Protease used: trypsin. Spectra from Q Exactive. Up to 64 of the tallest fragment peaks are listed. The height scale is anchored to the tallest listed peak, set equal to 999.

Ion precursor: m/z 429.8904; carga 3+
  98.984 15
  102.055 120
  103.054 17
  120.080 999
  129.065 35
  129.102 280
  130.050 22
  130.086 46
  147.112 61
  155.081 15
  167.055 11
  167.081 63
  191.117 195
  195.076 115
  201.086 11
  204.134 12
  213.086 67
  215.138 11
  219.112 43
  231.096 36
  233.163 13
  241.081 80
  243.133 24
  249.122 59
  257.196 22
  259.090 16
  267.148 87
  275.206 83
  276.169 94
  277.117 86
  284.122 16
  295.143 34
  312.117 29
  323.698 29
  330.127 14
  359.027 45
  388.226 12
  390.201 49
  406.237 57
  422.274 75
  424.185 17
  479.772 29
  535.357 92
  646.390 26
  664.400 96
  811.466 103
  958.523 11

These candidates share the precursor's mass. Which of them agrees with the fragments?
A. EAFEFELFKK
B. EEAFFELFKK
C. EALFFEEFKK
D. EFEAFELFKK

Option B.

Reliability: high
Fragment annotation:
120.080 imm(F)
129.102 y(1)-H2O
191.117 internal AF-CO
102.055 a(1)
811.466 y(6)
664.400 y(5)
276.169 internal FK
535.357 y(4)
267.148 internal FF-CO
277.117 internal FE
275.206 y(2)
241.081 b(2)-H2O
422.274 y(3)
147.112 y(1)
249.122 internal FE-CO
406.237 y(6)(2+)
390.201 internal FEL
130.086 y(1)-NH3
219.112 internal AF
231.096 a(2)
295.143 internal FF
312.117 b(3)-H2O
323.698 y(5)-H2O(2+)
479.772 y(7)(2+)
646.390 y(5)-H2O
243.133 internal EL
257.196 y(2)-H2O
424.185 internal FFE
259.090 b(2)
330.127 b(3)
215.138 internal EL-CO
201.086 internal EA